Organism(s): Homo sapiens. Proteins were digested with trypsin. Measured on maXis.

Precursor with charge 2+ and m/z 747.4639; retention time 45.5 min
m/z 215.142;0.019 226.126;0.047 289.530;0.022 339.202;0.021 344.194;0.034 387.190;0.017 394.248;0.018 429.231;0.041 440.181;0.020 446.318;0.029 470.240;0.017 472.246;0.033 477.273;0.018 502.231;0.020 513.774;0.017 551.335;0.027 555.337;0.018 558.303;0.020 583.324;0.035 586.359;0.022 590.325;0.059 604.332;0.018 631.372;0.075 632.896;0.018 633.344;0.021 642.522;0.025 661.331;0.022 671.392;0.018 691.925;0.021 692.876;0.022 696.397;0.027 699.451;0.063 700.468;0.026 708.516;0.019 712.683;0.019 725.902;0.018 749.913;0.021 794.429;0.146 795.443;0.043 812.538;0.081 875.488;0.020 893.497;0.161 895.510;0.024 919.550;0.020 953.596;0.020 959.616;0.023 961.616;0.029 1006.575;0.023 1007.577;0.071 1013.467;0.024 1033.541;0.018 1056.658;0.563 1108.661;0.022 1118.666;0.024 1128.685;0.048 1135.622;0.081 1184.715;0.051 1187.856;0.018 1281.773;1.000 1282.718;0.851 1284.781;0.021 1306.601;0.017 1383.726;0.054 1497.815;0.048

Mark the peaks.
[(699.451, "y6"), (812.538, "y7 +L"), (959.616, "y8 +F"), (1056.658, "y9 +P"), (1184.715, "y11 +GA"), (1281.773, "y12 +P"), (470.240, "internal-PGAPF"), (583.324, "internal-PGAPFL")]

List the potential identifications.
- LVPGAPFLLQALVR, 99%